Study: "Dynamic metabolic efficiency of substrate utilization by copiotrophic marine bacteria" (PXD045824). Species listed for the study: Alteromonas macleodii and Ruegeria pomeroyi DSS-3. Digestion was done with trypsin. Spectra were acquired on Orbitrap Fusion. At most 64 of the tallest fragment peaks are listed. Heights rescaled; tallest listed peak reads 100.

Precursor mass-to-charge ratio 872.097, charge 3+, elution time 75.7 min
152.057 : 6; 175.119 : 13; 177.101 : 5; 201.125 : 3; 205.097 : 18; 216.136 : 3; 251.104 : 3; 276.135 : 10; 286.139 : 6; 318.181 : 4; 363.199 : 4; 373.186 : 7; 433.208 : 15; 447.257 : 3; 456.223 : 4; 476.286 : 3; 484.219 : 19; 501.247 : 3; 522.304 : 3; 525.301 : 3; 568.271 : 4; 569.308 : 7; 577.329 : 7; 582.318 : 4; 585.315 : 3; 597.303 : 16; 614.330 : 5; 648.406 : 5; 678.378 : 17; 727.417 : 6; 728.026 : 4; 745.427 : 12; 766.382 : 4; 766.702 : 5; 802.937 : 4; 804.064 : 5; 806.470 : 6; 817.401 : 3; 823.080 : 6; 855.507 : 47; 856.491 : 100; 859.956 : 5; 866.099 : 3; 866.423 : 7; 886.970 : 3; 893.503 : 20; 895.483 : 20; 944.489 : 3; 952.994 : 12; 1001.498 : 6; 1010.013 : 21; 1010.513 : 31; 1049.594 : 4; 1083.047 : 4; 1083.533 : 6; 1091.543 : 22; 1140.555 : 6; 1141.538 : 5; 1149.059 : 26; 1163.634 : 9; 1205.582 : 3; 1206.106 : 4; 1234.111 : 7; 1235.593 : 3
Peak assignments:
* 175.119 = y1 +R
* 363.199 = y3 +TS
* 476.286 = y4 +I
* 577.329 = y5 +T
* 678.378 = y6 +T
* 806.470 = y7 +K
* 893.503 = y8 +S
* 447.257 = y8²⁺
* 1049.594 = y10 +GV
* 525.301 = y10²⁺
* 1163.634 = y11 +N
* 582.318 = y11²⁺
* 745.427 = y14²⁺ +RAV
* 802.937 = y15²⁺ +D
* 859.956 = y16²⁺ +N
* 895.483 = y17²⁺ +A
* 952.994 = y18²⁺ +D
* 1010.013 = y19²⁺ +N
* 1091.543 = y20²⁺ +Y
* 1149.059 = y21²⁺ +D
* 804.064 = y22³⁺ +L
* 1234.111 = y23²⁺ +G
* 823.080 = y23³⁺
* 205.097 = b2 +FG
* 318.181 = b3 +L
* 433.208 = b4 +D
* 886.970 = y17-NH3²⁺
* 1001.498 = y19-NH3²⁺
* 1140.555 = y21-NH3²⁺
* 177.101 = a2
* 866.099 = prec-H2O³⁺
* 866.423 = prec-NH3³⁺
* 216.136 = internal SK
* 286.139 = internal GLD
* 1010.513 = y19²⁺ M+1
Interpretation: FGLDYNDANDRAVNGVSKTTITSR
Confidence: 0.99
Modified residues: none; Molecular formula: C110H176N34O40; Calculated monoisotopic mass: 2613.2783 Da; Share of listed intensity explained: 54%; Bonds covered: 19 of 23; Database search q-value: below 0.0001; Protein's organism: Ruegeria pomeroyi; Precursor neutral mass: 2613.269 Da; Order not shown by the fragments: R11-V13, G15-V16, T22-S23